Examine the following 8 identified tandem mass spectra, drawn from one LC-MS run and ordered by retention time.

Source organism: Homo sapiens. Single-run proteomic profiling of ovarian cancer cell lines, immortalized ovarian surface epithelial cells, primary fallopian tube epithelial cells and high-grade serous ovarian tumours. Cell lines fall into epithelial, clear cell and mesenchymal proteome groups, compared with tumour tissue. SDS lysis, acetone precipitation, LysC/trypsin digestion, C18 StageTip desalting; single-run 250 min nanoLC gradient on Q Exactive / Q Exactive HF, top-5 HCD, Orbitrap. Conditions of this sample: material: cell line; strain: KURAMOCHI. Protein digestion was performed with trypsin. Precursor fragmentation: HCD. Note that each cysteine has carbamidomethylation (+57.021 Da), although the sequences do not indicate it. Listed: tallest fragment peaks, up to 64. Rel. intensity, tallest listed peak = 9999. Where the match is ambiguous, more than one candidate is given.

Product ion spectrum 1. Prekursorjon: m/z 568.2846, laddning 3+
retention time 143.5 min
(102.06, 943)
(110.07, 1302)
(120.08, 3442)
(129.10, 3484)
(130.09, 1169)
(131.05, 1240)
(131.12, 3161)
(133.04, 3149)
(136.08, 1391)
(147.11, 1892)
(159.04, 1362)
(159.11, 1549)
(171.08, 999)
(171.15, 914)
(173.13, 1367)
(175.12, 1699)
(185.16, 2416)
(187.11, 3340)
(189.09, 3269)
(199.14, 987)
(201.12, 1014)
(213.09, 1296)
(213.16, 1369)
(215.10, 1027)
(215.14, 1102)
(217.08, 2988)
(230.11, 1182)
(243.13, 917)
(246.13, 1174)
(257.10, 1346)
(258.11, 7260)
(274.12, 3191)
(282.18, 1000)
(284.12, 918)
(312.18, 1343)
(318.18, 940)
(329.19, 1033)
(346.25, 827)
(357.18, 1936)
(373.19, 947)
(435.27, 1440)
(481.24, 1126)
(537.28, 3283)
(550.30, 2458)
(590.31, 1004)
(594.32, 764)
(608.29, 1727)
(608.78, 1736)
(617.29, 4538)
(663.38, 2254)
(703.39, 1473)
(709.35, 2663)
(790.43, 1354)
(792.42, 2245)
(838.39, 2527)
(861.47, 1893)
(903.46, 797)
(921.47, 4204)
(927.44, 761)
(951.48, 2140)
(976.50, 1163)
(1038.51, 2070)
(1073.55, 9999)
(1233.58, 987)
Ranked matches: {"(carb)-DVVICPDASLEDAKK": "firm, 99%"}
Fragment assignments: 102.06 is imm. E | 129.10 is y1-18 | 130.09 is y1-17 | 131.05 is a1 | 133.04 is imm. C(cam) | 147.11 is y1 | 159.04 is b1 | 230.11 is a2 | 258.11 is b2 | 284.12 is internal-PDA | 346.25 is y3 | 357.18 is b3 | 373.19 is internal-VIC | 537.28 is y10(2+) | 590.31 is y5 | 608.29 is y11-18(2+) | 608.78 is y11-17(2+) | 617.29 is y11(2+) | 790.43 is y7 | 861.47 is y8 | 976.50 is y9 | 1073.55 is y10 | 1233.58 is y11

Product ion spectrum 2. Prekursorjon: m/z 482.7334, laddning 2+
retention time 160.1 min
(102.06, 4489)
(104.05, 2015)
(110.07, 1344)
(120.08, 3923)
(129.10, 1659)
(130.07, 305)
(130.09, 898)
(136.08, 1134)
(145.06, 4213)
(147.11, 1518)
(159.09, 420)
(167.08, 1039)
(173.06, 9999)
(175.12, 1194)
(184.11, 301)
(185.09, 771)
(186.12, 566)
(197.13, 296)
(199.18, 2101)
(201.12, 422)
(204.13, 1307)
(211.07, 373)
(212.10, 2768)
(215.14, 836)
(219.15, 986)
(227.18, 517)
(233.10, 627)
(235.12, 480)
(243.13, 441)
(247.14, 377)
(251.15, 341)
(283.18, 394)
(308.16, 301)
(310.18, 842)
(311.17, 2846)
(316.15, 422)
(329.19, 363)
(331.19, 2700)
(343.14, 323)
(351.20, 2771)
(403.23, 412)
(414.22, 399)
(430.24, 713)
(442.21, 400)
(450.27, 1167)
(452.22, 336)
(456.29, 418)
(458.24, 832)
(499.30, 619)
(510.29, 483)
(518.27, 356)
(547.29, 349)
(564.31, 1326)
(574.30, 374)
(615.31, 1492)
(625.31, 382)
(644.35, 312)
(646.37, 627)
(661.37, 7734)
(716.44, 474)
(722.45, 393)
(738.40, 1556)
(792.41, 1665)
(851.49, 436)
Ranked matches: {"(carb)-EMPNVFGK": "firm, 99%"}
Fragment assignments: 102.06 is imm. E | 104.05 is imm. M | 120.08 is imm. F | 129.10 is y1-18 | 130.09 is y1-17 | 145.06 is a1 | 147.11 is y1 | 173.06 is b1 | 184.11 is internal-PN-28 | 186.12 is y2-18 | 204.13 is y2 | 212.10 is internal-PN | 219.15 is internal-VF-28 | 247.14 is internal-VF | 311.17 is internal-PNV | 331.19 is y6(2+) | 351.20 is y3 | 442.21 is internal-MPNV | 450.27 is y4 | 458.24 is internal-PNVF | 547.29 is y5-17 | 564.31 is y5 | 661.37 is y6 | 792.41 is y7

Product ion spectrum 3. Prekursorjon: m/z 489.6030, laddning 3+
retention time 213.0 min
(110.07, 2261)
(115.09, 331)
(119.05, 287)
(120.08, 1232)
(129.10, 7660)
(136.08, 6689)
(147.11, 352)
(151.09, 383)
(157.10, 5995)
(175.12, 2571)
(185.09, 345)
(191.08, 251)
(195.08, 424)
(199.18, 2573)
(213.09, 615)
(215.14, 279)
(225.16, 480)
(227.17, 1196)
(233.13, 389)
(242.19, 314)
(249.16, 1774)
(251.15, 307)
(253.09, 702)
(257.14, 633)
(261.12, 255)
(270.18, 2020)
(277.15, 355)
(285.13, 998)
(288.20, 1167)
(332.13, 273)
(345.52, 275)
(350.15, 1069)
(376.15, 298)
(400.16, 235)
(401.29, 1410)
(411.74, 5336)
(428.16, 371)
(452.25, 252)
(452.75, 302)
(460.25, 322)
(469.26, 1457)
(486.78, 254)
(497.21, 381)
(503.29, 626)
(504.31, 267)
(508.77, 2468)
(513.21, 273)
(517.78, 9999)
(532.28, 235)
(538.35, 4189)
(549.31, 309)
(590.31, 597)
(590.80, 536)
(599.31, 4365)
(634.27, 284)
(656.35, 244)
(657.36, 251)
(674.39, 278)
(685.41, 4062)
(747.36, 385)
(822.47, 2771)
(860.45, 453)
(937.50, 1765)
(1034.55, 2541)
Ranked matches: {"(carb)-LLYPDHFHLLR": "firm, 99%"}
Fragment assignments: 110.07 is imm. H | 120.08 is imm. F | 129.10 is a1 | 136.08 is imm. Y | 157.10 is b1 | 175.12 is y1 | 185.09 is internal-PD-28 | 199.18 is internal-LL-28 | 213.09 is internal-PD | 227.17 is internal-LL | 233.13 is internal-YP-28 | 242.19 is a2 | 249.16 is internal-LY-28 | 251.15 is internal-HL | 253.09 is internal-DH | 257.14 is internal-HF-28 | 261.12 is internal-YP | 270.18 is b2 | 277.15 is internal-LY | 285.13 is internal-HF | 288.20 is y2 | 345.52 is y8(3+) | 350.15 is internal-PDH | 376.15 is internal-YPD | 400.16 is internal-DHF | 401.29 is y3 | 411.74 is y6(2+) | 460.25 is y7-18(2+) | 469.26 is y7(2+) | 497.21 is internal-PDHF | 508.77 is y8-18(2+) | 513.21 is internal-YPDH | 517.78 is y8(2+) | 538.35 is y4 | 590.80 is y9-17(2+) | 599.31 is y9(2+) | 634.27 is internal-PDHFH | 685.41 is y5 | 747.36 is internal-PDHFHL | 822.47 is y6 | 937.50 is y7 | 1034.55 is y8

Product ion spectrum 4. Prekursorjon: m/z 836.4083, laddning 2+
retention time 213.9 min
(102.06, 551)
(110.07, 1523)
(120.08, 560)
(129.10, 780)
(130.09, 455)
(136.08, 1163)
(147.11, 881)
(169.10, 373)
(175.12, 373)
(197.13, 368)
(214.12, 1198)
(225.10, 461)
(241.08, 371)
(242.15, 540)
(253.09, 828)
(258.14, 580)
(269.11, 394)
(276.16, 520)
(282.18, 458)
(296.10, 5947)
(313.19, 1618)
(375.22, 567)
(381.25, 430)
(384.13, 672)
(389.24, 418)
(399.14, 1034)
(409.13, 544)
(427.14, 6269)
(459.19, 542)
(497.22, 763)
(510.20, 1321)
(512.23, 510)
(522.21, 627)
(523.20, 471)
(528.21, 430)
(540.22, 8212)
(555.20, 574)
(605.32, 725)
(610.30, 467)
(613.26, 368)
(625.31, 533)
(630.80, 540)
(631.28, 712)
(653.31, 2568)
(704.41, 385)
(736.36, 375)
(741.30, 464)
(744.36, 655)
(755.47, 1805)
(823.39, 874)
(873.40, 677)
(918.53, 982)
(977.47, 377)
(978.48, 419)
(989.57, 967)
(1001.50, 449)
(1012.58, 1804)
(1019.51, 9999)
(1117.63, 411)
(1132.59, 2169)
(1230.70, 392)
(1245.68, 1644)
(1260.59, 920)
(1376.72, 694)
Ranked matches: {"(carb)-DHMLIPVSMSELEK": "firm, 99%"}
Fragment assignments: 102.06 is imm. E | 110.07 is imm. H | 129.10 is y1-18 | 130.09 is y1-17 | 147.11 is y1 | 197.13 is internal-PV | 258.14 is y2-18 | 269.11 is internal-HM | 276.16 is y2 | 296.10 is b2 | 389.24 is y3 | 399.14 is a3 | 409.13 is b3-18 | 427.14 is b3 | 512.23 is a4 | 522.21 is b4-18 | 540.22 is b4 | 605.32 is y5 | 625.31 is a5 | 653.31 is b5 | 736.36 is y6 | 823.39 is y7 | 1001.50 is y9-18 | 1019.51 is y9 | 1132.59 is y10 | 1245.68 is y11 | 1376.72 is y12

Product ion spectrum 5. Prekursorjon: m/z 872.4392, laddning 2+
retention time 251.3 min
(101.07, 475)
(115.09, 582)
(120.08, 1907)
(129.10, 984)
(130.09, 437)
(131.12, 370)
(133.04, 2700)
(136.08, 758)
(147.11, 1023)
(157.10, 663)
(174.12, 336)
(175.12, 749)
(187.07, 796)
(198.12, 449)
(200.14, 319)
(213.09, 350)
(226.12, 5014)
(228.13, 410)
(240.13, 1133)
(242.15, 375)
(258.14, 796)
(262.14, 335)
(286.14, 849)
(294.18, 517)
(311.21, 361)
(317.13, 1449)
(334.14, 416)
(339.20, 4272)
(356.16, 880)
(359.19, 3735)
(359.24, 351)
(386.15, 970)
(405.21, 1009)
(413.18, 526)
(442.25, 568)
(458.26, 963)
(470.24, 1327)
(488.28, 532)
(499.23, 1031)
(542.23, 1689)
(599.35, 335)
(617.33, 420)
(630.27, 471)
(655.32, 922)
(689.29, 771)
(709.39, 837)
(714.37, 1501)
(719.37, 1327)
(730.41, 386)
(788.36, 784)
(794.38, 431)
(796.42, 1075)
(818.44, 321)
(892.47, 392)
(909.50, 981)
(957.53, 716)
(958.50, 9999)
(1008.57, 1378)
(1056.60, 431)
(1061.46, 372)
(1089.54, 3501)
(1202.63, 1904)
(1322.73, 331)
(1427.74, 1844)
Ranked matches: {"(carb)-LCPQLMPMLEEALR": "firm, 99%"}
Fragment assignments: 101.07 is imm. Q | 129.10 is a1 | 133.04 is imm. C(cam) | 157.10 is b1 | 175.12 is y1 | 317.13 is b2 | 339.20 is internal-PQL | 359.24 is y3 | 386.15 is internal-CPQ | 470.24 is internal-PQLM | 488.28 is y4 | 499.23 is internal-CPQL | 542.23 is b4 | 617.33 is y5 | 655.32 is b5 | 714.37 is y12(2+) | 730.41 is y6 | 794.38 is y13(2+) | 958.50 is y8 | 1089.54 is y9 | 1202.63 is y10 | 1427.74 is y12

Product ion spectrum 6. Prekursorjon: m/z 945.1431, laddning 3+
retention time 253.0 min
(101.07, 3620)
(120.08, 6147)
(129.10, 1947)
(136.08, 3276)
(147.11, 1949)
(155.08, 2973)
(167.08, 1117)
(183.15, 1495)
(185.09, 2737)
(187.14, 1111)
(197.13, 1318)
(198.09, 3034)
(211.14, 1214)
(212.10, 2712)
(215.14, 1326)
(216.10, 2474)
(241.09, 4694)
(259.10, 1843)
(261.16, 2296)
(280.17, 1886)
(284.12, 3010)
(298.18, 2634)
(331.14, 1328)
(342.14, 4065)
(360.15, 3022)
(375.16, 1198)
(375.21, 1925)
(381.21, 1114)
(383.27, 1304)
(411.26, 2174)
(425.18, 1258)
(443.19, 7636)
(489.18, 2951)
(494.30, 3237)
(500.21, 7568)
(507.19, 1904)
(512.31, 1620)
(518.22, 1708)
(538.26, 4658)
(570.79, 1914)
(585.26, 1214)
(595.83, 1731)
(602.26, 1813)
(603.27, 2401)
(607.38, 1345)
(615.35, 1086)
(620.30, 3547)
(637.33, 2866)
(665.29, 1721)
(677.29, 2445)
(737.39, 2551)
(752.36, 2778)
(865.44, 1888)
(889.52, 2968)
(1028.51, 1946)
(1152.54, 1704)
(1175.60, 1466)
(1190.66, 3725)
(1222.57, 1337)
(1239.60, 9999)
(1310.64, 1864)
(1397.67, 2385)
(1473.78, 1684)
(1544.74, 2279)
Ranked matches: {"(carb)-SQTTGFPSLITIFSAPNYLDVYNNK": "firm, 99%"}
Fragment assignments: 101.07 is imm. Q | 120.08 is imm. F | 129.10 is y1-18 | 136.08 is imm. Y | 147.11 is y1 | 167.08 is internal-PS-18 | 185.09 is internal-PS | 187.14 is internal-IT-28 | 197.13 is internal-IT-18 | 212.10 is internal-PN | 215.14 is internal-IT | 241.09 is b2-18 | 259.10 is b2 | 261.16 is y2 | 280.17 is internal-PSL-18 | 298.18 is internal-PSL | 342.14 is b3-18 | 360.15 is b3 | 375.16 is internal-PNY | 411.26 is internal-PSLI | 443.19 is b4-18 | 500.21 is b5-18 | 512.31 is internal-PSLIT | 518.22 is b5 | 538.26 is y4 | 603.27 is internal-PNYLD | 620.30 is y10(2+) | 637.33 is y5 | 665.29 is b6 | 752.36 is y6 | 865.44 is y7 | 1028.51 is y8 | 1222.57 is y10-17 | 1239.60 is y10 | 1310.64 is y11 | 1397.67 is y12 | 1544.74 is y13

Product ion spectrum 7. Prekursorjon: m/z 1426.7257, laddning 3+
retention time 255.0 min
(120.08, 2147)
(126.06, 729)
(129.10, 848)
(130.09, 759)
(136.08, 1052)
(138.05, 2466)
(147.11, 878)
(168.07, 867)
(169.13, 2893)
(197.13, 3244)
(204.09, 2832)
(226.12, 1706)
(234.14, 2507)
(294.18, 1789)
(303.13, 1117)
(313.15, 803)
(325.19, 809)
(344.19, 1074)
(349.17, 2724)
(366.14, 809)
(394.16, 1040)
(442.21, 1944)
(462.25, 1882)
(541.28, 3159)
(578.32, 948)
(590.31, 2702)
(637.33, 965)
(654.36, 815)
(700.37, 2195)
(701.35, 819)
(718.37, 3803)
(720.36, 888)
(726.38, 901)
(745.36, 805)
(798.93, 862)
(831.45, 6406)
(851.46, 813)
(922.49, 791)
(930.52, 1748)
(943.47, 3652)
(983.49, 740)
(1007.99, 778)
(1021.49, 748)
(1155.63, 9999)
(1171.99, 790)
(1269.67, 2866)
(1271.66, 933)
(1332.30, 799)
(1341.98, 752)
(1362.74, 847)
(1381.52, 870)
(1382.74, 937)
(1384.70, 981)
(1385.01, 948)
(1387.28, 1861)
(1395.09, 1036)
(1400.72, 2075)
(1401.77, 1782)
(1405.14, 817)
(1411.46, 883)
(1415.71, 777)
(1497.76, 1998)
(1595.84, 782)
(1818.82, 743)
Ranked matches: {"VNNNVLTIDQASDLVTTVFNEATSSFDLNPQVLQQLDSK": "good, 90%"}
Fragment assignments: 120.08 is imm. F | 129.10 is y1-18 | 130.09 is y1-17 | 147.11 is y1 | 226.12 is internal-PQ | 234.14 is y2 | 325.19 is internal-LNP | 349.17 is y3 | 442.21 is b4 | 462.25 is y4 | 541.28 is b5 | 578.32 is y10(2+) | 590.31 is y5 | 637.33 is b6-17 | 654.36 is b6 | 700.37 is y6-18 | 701.35 is y6-17 | 718.37 is y6 | 831.45 is y7 | 851.46 is b8-17 | 930.52 is y8 | 1155.63 is y10 | 1269.67 is y11 | 1382.74 is y12 | 1497.76 is b14

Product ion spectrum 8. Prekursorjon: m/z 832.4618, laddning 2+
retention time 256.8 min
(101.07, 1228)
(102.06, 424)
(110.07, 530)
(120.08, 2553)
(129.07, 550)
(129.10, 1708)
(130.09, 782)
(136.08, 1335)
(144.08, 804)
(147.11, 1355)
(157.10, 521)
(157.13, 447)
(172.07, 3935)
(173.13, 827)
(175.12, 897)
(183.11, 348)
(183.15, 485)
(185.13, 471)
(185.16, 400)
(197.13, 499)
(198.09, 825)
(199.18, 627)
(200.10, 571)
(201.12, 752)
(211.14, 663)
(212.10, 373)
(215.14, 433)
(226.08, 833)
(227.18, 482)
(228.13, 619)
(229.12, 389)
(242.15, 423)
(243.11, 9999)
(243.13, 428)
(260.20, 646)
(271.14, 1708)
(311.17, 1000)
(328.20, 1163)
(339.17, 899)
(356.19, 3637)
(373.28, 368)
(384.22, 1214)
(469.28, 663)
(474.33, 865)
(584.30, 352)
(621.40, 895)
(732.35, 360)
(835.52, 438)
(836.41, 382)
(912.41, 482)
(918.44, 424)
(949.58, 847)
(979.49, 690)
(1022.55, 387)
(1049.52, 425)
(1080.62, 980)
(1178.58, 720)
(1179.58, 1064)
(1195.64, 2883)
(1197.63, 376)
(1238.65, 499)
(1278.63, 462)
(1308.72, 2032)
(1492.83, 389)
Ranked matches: {"(carb)-QALIDMNTLFTLLK": "firm, 99%"}
Fragment assignments: 101.07 is imm. Q | 120.08 is imm. F | 129.10 is y1-18 | 130.09 is y1-17 | 144.08 is a1 | 147.11 is y1 | 157.13 is internal-AL-28 | 172.07 is b1 | 185.13 is internal-AL | 197.13 is internal-TL-18 | 199.18 is internal-LI-28 | 201.12 is internal-ID-28 | 215.14 is internal-TL | 226.08 is b2-17 | 227.18 is internal-LI | 229.12 is internal-ID | 243.11 is b2 | 260.20 is y2 | 328.20 is a3 | 339.17 is b3-17 | 356.19 is b3 | 373.28 is y3 | 469.28 is b4 | 474.33 is y4 | 584.30 is b5 | 621.40 is y5 | 835.52 is y7 | 912.41 is b8-18 | 949.58 is y8 | 1080.62 is y9 | 1195.64 is y10 | 1308.72 is y11 | 1492.83 is y13